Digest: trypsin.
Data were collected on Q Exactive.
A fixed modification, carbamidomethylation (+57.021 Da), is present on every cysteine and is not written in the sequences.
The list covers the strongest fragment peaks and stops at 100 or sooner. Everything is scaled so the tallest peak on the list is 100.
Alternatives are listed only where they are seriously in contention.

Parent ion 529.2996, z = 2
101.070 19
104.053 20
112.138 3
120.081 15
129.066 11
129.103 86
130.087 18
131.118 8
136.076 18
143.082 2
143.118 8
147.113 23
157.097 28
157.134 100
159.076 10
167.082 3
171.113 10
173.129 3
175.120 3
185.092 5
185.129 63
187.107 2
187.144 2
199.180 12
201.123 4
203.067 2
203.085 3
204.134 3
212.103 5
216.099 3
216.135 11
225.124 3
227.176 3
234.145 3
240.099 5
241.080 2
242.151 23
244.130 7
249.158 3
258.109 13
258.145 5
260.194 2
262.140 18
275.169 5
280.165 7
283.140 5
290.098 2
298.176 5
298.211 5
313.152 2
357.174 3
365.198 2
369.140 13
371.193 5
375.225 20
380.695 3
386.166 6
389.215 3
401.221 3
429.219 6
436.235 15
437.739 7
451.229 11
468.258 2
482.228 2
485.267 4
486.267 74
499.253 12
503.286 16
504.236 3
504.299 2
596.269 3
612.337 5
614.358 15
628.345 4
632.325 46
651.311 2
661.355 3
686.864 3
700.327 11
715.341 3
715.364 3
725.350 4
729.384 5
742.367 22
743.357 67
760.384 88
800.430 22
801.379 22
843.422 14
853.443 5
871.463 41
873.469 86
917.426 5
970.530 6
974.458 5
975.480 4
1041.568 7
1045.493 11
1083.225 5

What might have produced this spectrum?
ALIQEQLDK (99%)

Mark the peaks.
101.070 (imm. Q) | 129.103 (y1-H2O) | 130.087 (y1-NH3) | 147.113 (y1) | 157.134 (a2) | 185.129 (b2) | 199.180 (internal LI-CO) | 227.176 (internal LI) | 240.099 (internal QE-H2O) | 242.151 (internal IQ) | 244.130 (y2-H2O) | 258.109 (internal QE) | 262.140 (y2) | 298.211 (b3) | 357.174 (internal QLD) | 371.193 (internal IQE) | 375.225 (y3) | 380.695 (y6++) | 386.166 (internal QEQ) | 485.267 (y4-H2O) | 499.253 (internal IQEQ) | 503.286 (y4) | 632.325 (y5) | 742.367 (y6-H2O) | 743.357 (y6-NH3) | 760.384 (y6) | 873.469 (y7)
Further peaks fit a co-eluting peptide: VGASDSKPSLMAVAADKPNAGK/4 at m/z 529.28, with 157.097 (b2) | 204.134 (y2) | 275.169 (y3) | 389.215 (y4) | 486.267 (y5) | 614.358 (y6) | 729.384 (y7) | 800.430 (y8) | 871.463 (y9) | 970.530 (y10) | 1041.568 (y11)